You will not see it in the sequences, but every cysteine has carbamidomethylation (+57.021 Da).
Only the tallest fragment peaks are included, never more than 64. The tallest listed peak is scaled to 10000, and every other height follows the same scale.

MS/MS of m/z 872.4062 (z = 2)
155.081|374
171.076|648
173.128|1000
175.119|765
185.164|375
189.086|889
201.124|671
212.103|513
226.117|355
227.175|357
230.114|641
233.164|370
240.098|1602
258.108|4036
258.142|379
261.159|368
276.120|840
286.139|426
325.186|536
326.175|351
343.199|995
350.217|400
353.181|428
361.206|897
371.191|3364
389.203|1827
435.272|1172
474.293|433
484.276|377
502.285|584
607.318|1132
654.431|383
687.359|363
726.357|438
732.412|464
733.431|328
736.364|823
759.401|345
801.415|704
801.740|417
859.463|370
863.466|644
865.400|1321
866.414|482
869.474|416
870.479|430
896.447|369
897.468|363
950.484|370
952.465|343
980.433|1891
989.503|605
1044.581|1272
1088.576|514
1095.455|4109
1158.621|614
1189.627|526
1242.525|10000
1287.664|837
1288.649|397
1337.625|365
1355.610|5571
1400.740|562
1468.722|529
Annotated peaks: 1242.525: y10, 1355.610: y11, 1095.455: y9, 258.108: b3-H2O, 371.191: b4-H2O, 980.433: y8, 389.203: b4, 865.400: y7, 435.272: y3, 607.318: y5, 173.128: SI-CO internal, 361.206: a4, 189.086: b2, 276.120: b3, 736.364: y6, 175.119: y1, 201.124: SI internal, 171.076: b2-H2O, 502.285: b5, 474.293: a5, 286.139: GDL internal, 484.276: b5-H2O, 233.164: IF-CO internal, 261.159: IF internal, 227.175: II internal
Leading candidate: STSIIFDDEEGDLFR
Estimated confidence: 0.99
Next best: nothing close
PTMs: none
Molecular formula: C76H114N18O29
Calculated monoisotopic mass: 1742.7999 Da
Backbone bonds with an ion: 11 of 14
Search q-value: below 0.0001
From protein: WASH complex subunit 2 (Washc2, Q91Y25)
Residues: 460-474
Taxon: Cricetulus griseus
Order not fixed by the main ion series: S1-T2, G11-D12, L13-F14

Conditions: The sample originates from Cricetulus griseus. The sample: strain: CHO-K1 (monoclonal antibody producing); material: cells; medium: SFM-II; treatment: temperature shift to 31 °C. The proteins underwent trypsin digestion. Spectra were acquired by HCD fragmentation; the instrument was Orbitrap Eclipse.